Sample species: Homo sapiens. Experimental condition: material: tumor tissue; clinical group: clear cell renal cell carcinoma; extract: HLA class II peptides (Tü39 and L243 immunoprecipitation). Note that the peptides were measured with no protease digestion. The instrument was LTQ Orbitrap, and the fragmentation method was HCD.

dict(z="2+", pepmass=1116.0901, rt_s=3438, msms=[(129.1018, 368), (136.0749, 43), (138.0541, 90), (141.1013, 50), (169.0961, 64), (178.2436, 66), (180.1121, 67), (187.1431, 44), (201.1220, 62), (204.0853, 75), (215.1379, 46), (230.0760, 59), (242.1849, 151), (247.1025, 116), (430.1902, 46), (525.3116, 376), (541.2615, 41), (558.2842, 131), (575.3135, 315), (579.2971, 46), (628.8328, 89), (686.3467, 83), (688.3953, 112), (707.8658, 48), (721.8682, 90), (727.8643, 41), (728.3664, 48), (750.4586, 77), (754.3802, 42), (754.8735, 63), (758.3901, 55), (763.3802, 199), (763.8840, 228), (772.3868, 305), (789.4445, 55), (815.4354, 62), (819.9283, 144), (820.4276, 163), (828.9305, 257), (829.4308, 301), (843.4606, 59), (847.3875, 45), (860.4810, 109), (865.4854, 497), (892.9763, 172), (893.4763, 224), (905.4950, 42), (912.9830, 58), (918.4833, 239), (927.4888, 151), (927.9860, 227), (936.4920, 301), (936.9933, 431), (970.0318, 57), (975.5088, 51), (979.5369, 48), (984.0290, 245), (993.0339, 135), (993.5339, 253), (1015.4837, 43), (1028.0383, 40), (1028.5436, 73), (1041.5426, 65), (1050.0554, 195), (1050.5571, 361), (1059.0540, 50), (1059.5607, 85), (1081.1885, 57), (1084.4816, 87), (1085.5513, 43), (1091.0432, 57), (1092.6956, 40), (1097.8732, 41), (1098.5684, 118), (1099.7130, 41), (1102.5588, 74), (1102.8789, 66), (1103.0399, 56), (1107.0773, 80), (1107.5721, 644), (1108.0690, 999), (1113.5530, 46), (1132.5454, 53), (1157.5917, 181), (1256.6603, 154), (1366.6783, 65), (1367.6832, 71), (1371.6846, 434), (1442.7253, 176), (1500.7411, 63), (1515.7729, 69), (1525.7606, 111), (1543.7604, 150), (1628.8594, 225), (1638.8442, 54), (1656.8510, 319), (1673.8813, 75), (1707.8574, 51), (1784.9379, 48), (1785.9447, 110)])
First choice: APSLRPKDYEVDATLKSLNN, probability 0.99
Mods: none
Molecular formula: C97H159N27O33
Precursor error: +2.8 ppm
Intensity explained: 79%
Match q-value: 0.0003
Protein: Collagen alpha-2(I) chain (COL1A2, P08123)
Residues: 1125-1144
Organism: Homo sapiens
Measured neutral mass: 2230.166 Da
Residues the ladder does not order: A1-P2, S3-R5, P6-K7
Identified fragments: imm Y at 136.0749, a2 at 141.1013, b2 at 169.0961, internal-TL-CO at 187.1431, internal-SL at 201.1220, internal-TL at 215.1379, y2-NH3 at 230.0760, internal-LK at 242.1849, y2 at 247.1025, y4-NH3 at 430.1902, b5 at 525.3116, y5-NH3 at 558.2842, y5 at 575.3135, b10++ at 579.2971, b11++ at 628.8328, b12++ at 686.3467, y6 at 688.3953, b13++ at 721.8682, b7 at 750.4586, b14-H2O++ at 763.3802, b14-H2O++ iso1 at 763.8840, b14++ at 772.3868, y7 at 789.4445, b15-H2O++ at 819.9283, b15-H2O++ iso1 at 820.4276, b15++ at 828.9305, b15++ iso1 at 829.4308, y8-NH3 at 843.4606, y8 at 860.4810, b8 at 865.4854, b16++ at 892.9763, b16++ iso1 at 893.4763, b17-H2O++ at 927.4888, b17-NH3++ at 927.9860, b17++ at 936.4920, b17++ iso1 at 936.9933, y9 at 975.5088, b18-H2O++ at 984.0290, b18++ at 993.0339, b18++ iso1 at 993.5339, b9 at 1028.5436, b19-NH3++ at 1041.5426, b19++ at 1050.0554, b19++ iso1 at 1050.5571, prec-H2O++ at 1107.0773, prec-NH3++ at 1107.5721, prec-NH3++ iso1 at 1108.0690, b10 at 1157.5917, b11 at 1256.6603, y12 at 1366.6783, y12 iso1 at 1367.6832, b12 at 1371.6846, b13 at 1442.7253, a14 at 1515.7729, b14-H2O at 1525.7606, b14 at 1543.7604, a15 at 1628.8594, b15-H2O at 1638.8442, b15 at 1656.8510, b16 at 1784.9379